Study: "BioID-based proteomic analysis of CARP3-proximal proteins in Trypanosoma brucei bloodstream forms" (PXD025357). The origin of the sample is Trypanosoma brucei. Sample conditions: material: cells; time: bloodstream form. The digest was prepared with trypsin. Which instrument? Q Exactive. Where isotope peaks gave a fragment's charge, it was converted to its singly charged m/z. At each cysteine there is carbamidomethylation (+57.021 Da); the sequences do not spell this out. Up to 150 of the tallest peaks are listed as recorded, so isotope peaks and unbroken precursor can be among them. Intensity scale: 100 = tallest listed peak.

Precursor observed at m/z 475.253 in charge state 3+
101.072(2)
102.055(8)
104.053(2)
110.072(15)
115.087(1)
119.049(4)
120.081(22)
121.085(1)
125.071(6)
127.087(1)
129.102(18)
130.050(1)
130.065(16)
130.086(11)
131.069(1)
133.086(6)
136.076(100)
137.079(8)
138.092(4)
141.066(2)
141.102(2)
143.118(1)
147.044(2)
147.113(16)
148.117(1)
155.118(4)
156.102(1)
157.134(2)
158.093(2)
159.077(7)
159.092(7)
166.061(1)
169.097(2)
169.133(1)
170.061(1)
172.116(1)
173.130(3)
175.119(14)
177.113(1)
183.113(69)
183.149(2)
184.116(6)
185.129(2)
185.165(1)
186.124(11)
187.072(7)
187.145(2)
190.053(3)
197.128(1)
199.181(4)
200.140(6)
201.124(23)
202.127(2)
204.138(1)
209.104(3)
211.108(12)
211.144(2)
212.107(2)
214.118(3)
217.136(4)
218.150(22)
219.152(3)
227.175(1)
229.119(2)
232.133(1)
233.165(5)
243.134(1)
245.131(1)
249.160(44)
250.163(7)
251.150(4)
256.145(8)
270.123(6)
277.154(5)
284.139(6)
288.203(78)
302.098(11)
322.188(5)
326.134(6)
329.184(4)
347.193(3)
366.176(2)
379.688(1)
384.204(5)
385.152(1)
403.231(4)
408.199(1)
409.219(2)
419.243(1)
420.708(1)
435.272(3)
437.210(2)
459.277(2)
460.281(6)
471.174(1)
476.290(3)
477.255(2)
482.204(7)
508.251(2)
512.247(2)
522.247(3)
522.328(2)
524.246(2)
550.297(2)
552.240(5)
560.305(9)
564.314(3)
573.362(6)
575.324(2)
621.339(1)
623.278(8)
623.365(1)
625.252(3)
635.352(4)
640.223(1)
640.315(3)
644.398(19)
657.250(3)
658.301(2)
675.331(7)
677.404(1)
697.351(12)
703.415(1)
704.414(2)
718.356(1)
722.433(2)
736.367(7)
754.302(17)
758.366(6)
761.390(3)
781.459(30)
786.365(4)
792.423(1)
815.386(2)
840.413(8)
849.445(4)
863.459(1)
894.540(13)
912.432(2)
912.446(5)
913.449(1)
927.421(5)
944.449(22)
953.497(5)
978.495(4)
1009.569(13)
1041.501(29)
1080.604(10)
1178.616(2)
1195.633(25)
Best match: EVDADLHALIEAK
P(correct): 99%
Modified residues: none
Formula: C62H102N16O22
Calculated monoisotopic mass: 1422.7355 Da
Backbone bonds with an ion: 11 of 12
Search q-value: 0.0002
Source protein: Uncharacterized protein (Tb07.27M11.720, Q57WQ8)
Neutral mass: 1422.737 Da
Order not shown by the fragments: E1-V2
Peak assignments: a1 102.06, immonium H 110.07, y1-H2O 129.10, y1-NH3 130.09, y1 147.11, y1 13C 148.12, y2-H2O 200.14, a2 201.12, a2 13C 202.13, b2-H2O 211.11, y2 218.15, y2 13C 219.15, b2 229.12, internal DAD 302.10, internal LHA 322.19, b3-H2O 326.13, y3-H2O 329.18, y3 347.19, internal DLH 366.18, internal LHAL 435.27, y4 460.28, y5 573.36, y6 644.40, y7 781.46, y8 894.54, y9 1009.57, y10 1080.60, y11-NH3 1178.62, y11 1195.63